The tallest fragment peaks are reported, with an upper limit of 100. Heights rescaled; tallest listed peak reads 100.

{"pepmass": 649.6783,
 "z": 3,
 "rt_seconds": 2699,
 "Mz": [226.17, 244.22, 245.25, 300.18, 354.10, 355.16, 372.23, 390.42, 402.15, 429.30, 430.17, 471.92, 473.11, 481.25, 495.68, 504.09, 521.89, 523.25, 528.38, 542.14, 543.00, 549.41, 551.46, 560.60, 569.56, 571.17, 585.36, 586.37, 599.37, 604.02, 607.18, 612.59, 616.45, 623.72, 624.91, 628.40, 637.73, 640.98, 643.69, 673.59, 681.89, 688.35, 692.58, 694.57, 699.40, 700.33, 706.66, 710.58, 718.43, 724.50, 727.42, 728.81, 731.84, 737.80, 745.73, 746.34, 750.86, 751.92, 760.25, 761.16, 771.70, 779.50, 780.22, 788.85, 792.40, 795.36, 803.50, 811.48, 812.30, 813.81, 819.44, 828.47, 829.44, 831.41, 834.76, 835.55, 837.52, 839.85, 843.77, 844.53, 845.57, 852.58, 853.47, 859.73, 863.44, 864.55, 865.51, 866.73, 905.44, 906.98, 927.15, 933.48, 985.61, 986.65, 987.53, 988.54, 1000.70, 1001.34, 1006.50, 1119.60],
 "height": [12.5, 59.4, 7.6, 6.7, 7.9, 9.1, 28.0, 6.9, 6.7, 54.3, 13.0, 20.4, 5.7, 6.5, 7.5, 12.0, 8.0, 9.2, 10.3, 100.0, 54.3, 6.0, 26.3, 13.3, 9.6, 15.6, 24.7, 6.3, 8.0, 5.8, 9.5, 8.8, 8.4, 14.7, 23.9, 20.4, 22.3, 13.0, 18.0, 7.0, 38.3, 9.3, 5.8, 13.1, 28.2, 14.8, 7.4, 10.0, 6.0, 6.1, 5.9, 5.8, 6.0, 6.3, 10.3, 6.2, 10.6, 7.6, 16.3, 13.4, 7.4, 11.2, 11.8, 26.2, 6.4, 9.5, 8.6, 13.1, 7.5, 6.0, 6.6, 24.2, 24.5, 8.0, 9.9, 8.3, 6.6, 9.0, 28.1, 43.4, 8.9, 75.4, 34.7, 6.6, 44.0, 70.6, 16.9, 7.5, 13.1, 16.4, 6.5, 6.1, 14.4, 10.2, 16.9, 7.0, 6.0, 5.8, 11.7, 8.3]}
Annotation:
mz,ion
244.22,y_2 +PK
372.23,y_3 +Q
429.30,y_4 +G
528.38,y_5 +V
585.36,y_6 +G
699.40,y_7 +N
828.47,y_8 +E
521.89,y_10 2+ +TI
859.73,y_16 2+
792.40,b_7
905.44,b_8 +L
1006.50,b_9 +T
504.09,b_9 2+
1119.60,b_10 +I
560.60,b_10 2+
624.91,b_11 2+ +E
681.89,b_12 2+ +N
710.58,b_13 2+ +G
760.25,b_14 2+ +V
852.58,b_16 2+ +GQ
226.17,y_2-H2O
551.46,b_10-H2O 2+
779.50,b_15-H2O 2+
430.17,y_4 13C
586.37,y_6 13C
700.33,y_7 13C
Rank 1: NDTGKYILTIENGVGQPK
Certainty: 99%
PTMs: none; Formula: C85H139N23O29; Calculated mass: 1946.0109 Da; Backbone bonds with an ion: 11 of 17; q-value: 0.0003; Protein match: Titin (Ttn, A2ASS6); Location: 29126-29143; Protein's organism: Mus musculus; Residues the ladder does not order: N1-D2, T3-I7, P17-K18

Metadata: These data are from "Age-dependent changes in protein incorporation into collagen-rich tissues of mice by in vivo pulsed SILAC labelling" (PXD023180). The origin of the sample is Mus musculus. Sample details: treatment: pulsed SILAC heavy lysine diet. Digestion: trypsin. Frag. method: CID. Fragment tolerance: 0.5 m/z.